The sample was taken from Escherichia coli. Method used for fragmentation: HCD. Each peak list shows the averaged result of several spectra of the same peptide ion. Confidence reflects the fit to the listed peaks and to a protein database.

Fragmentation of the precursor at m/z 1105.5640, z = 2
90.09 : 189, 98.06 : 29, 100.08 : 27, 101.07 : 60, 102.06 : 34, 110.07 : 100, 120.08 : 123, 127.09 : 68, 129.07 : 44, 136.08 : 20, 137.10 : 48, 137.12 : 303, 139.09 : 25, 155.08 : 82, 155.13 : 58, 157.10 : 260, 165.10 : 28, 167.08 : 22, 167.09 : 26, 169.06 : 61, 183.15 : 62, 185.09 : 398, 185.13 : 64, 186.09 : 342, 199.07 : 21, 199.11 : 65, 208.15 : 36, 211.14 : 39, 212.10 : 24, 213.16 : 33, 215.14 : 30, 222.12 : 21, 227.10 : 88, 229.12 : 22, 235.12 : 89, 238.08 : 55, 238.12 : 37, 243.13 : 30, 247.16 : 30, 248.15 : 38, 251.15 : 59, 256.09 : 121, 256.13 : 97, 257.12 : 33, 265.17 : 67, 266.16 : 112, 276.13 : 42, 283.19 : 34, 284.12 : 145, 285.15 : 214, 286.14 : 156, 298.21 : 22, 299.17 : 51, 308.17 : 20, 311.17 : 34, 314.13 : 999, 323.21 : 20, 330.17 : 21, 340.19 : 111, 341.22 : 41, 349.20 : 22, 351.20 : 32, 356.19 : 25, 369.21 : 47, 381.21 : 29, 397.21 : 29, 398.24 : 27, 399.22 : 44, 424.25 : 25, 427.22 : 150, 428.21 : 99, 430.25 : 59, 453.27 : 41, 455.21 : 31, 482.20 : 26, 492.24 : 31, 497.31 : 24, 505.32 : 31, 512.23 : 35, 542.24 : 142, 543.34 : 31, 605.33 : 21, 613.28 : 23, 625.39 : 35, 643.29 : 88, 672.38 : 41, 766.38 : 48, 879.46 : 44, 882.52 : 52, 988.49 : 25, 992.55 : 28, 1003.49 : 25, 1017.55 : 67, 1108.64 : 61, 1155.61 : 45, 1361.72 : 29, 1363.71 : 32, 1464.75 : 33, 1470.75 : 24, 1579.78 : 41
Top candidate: PHTKFESEVYILSK(+8)DEGGR(+10)
Certainty: 0.90
Other contenders: none
Chemical formula: C85[13C]12H150N20[15N]6O32
Explained intensity: 11%
Residues the ladder does not order: P1-H2, T3-E6, S7-V9, S13-D15
Assigned peaks: 185.13 [y1], 299.17 [y3], 428.21 [y4], 766.38 [y7], 879.46 [y8], 992.55 [y9], 1155.61 [y10], 1470.75 [y13], 235.12 [b2], 308.17 [a3], 102.06 [imm(E)], 110.07 [imm(H)], 120.08 [imm(F)], 136.08 [imm(Y)]